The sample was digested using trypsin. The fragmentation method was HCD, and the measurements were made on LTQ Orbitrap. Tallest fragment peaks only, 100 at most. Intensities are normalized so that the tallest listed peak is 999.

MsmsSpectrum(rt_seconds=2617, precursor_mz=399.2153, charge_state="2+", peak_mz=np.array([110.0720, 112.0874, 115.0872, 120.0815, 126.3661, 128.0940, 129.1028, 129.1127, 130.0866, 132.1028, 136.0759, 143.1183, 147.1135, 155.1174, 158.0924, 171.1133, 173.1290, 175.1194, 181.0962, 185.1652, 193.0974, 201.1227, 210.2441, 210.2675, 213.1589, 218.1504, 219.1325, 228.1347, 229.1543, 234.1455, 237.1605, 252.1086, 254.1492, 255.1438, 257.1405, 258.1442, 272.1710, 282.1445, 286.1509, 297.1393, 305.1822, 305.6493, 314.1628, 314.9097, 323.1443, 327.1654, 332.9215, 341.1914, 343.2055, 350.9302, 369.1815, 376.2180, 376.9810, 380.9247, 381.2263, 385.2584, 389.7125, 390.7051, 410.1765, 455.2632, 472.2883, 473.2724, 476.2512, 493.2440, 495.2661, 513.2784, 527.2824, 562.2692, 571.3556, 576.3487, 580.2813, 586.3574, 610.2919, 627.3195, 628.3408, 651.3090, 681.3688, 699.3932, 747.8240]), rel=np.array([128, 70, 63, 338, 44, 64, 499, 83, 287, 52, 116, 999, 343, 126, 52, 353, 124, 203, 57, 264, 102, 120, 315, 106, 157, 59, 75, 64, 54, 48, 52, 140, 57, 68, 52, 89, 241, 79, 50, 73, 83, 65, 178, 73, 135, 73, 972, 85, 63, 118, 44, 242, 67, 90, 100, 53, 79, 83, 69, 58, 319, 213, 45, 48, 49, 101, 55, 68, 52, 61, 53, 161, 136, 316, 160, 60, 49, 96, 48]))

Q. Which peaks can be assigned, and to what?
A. 147.1135 is y1 | 218.1504 is y2 | 305.1822 is y3 | 376.2180 is y4 | 513.2784 is y5 | 257.1405 is y5^2+ | 627.3195 is y6 | 314.1628 is y6^2+ | 171.1133 is b2 | 493.2440 is b5 | 580.2813 is b6 | 651.3090 is b7 | 129.1028 is y1-H2O | 130.0866 is y1-NH3 | 201.1227 is y2-NH3 | 495.2661 is y5-H2O | 610.2919 is y6-NH3 | 305.6493 is y6-NH3^2+ | 562.2692 is b6-H2O | 143.1183 is a2 | 390.7051 is precursor-NH3^2+ | 323.1443 is int. NHA | 410.1765 is int. NHAS | 110.0720 is Imm-H

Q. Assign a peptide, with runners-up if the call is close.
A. GINHASAK
ID confidence: 99%

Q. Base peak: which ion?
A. That peak, m/z 143.1183, is a2: the first 2 residues (GI), charge 1+, minus CO.

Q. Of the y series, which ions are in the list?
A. y1, y2, y3, y4, y5 and y6.

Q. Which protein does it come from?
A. Insulin-induced gene 2 protein (INSIG2, Q9Y5U4), residues 117 to 124; number of other genes with the same peptide: 1.